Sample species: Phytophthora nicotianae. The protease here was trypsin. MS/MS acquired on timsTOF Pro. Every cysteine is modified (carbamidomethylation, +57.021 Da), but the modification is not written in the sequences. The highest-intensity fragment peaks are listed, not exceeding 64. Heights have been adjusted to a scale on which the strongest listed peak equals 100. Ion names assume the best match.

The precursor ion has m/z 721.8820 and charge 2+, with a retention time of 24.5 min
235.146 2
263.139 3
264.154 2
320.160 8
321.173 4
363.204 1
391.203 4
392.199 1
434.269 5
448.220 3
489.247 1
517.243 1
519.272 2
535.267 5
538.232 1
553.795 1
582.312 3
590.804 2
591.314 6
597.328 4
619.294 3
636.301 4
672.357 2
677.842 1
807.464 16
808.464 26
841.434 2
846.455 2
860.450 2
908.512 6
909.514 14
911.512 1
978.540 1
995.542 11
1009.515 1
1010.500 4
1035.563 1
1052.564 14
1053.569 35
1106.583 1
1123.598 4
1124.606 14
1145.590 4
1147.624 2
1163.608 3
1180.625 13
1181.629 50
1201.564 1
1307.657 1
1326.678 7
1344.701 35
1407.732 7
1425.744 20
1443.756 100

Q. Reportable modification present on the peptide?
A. None.

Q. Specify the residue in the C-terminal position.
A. Lysine, symbol K.

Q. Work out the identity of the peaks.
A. a2 (235.146) | b2 (263.139) | b3 (320.160) | y3 (321.173) | a4 (363.204) | b4 (391.203) | y4 (434.269) | b5 (448.220) | b6-H2O (517.243) | y11-NH3^2+ (553.795) | y12-NH3^2+ (582.312) | y12^2+ (590.804) | y5 (597.328) | b7 (636.301) | y13^2+ (672.357) | y7 (807.464) | y8 (908.512) | y9 (995.542) | b10 (1009.515) | y10 (1052.564) | y11-NH3 (1106.583) | y11 (1123.598) | y12-NH3 (1163.608) | y12 (1180.625) | y13-NH3 (1326.678)

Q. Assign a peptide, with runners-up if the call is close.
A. VYGAGSTPLYLSSK
Assignment confidence: confident